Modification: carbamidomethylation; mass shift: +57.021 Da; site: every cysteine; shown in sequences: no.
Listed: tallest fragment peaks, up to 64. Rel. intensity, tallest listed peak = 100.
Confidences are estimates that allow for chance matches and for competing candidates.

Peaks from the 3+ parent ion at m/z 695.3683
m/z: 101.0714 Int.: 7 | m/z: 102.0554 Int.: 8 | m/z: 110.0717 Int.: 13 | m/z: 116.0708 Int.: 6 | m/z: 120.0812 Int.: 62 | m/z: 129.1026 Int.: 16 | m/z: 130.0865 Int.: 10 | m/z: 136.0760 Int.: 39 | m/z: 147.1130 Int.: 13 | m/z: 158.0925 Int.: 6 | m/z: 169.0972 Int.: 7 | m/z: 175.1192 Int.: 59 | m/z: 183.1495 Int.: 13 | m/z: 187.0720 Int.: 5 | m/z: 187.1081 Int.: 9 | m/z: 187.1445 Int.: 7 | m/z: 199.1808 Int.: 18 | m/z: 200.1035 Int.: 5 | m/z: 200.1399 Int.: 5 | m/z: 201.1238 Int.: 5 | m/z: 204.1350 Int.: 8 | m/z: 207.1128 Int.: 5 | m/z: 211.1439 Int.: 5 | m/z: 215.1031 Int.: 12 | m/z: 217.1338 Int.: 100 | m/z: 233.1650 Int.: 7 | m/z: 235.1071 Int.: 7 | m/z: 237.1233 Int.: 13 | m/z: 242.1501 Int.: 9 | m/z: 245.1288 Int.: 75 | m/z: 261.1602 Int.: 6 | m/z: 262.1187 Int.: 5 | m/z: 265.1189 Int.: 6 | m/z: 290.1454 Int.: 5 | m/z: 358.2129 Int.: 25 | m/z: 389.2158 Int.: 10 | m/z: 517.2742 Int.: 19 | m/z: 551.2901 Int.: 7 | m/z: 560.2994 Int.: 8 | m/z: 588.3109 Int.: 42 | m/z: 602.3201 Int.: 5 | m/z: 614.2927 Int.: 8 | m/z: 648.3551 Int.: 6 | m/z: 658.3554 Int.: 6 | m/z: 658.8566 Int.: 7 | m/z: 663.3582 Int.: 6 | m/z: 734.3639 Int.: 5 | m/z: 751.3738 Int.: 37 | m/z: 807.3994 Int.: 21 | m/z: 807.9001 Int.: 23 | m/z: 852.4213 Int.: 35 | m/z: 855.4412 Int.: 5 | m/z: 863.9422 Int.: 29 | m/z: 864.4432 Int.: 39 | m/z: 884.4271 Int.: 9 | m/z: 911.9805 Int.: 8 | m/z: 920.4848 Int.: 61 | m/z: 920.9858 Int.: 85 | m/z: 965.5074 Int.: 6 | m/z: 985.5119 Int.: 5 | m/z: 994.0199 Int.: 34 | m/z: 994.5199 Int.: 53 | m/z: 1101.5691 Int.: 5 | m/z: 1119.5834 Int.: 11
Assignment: PFLLFRDETLTYAQVDR
Assignment confidence: 0.99
PTMs: none
Elemental formula: C96H146N24O28
Monoisotopic mass: 2083.0738 Da
Mass error: +4.4 ppm
Backbone bonds with an ion: 12 of 16
Protein match: Long-chain fatty acid transport protein 2 (SLC27A2, O14975)
Measured neutral mass: 2083.083 Da
Stretches of unproven order: F5-T9
What each peak is:
- 175.1192: y1
- 290.1454: y2
- 389.2158: y3
- 517.2742: y4
- 588.3109: y5
- 751.3738: y6
- 852.4213: y7
- 965.5074: y8
- 807.3994: y13^2
- 863.9422: y14^2
- 920.4848: y15^2
- 994.0199: y16^2
- 245.1288: b2
- 358.2129: b3
- 1119.5834: b9
- 560.2994: b9^2
- 158.0925: y1-NH3
- 985.5119: y16-NH3^2
- 1101.5691: b9-H2O
- 551.2901: b9-H2O^2
- 658.3554: b11-H2O^2
- 217.1338: a2
- 187.1081: int VD-CO
- 200.1035: int AQ
- 207.1128: int YA-CO
- 215.1031: int VD
- 233.1650: int FL-CO
- 235.1071: int YA
- 237.1233: int TY-CO
- 261.1602: int FL
- 265.1189: int TY
- 101.0714: immonium Q
- 102.0554: immonium E
- 120.0812: immonium F
- 136.0760: immonium Y
- 658.8566: b11-H2O^2 isotope
- 807.9001: y13^2 isotope
- 864.4432: y14^2 isotope
- 920.9858: y15^2 isotope
- 994.5199: y16^2 isotope

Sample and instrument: Sample: Homo sapiens. Experimental condition: method: Q Exactive, LC-MS/MS. Digestion of the proteins employed trypsin. The peptide ions were fragmented by HCD.